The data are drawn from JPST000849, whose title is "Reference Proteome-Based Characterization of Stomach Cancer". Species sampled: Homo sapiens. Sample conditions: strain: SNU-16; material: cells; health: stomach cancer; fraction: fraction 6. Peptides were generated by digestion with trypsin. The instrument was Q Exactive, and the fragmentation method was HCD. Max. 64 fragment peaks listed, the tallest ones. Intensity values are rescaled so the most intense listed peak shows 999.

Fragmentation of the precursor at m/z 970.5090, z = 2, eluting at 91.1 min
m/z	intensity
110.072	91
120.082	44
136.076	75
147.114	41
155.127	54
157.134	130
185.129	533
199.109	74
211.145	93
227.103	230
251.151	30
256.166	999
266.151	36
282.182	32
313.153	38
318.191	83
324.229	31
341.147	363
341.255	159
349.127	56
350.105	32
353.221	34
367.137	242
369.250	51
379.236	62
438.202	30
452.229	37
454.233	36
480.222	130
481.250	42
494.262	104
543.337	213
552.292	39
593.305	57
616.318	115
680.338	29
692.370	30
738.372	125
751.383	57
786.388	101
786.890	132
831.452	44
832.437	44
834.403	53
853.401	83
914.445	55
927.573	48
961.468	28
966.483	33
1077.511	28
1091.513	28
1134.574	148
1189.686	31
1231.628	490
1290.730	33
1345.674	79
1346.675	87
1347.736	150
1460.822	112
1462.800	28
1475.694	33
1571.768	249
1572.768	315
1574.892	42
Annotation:
m/z 136.076: imm. Y
m/z 155.127: y_1
m/z 157.134: a_2
m/z 185.129: b_2
m/z 199.109: internal PE-CO
m/z 211.145: internal LP
m/z 227.103: internal PE
m/z 256.166: b_3
m/z 266.151: internal PPA
m/z 282.182: internal ALP
m/z 318.191: y_2
m/z 341.147: internal PEN
m/z 341.255: a_4
m/z 353.221: internal AALP
m/z 369.250: b_4
m/z 379.236: internal PPAI
m/z 438.202: internal PENP
m/z 454.233: internal LPEN
m/z 494.262: internal PPAID
m/z 552.292: y_4
m/z 616.318: y_10++
m/z 680.338: internal PPAIDW
m/z 692.370: b_7-NH3
m/z 738.372: y_5
m/z 786.388: y_13++
m/z 786.890: y_13++ isotope
m/z 853.401: y_6
m/z 966.483: y_7
m/z 1134.574: y_9
m/z 1231.628: y_10
m/z 1345.674: y_11
m/z 1346.675: y_11 isotope
m/z 1571.768: y_13
m/z 1572.768: y_13 isotope
Assignment: LAALPENPPAIDWAYYK(+8)
How sure: 99%
Alternatives: none
Modified residues: a heavy SILAC label on K17; Elemental formula: C87[13C]6H134N18[15N]2O25; Bonds covered: 12 of 16; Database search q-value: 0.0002; From protein: ATP synthase peripheral stalk subunit d, mitochondrial (ATP5PD, O75947); Neutral mass: 1939.003 Da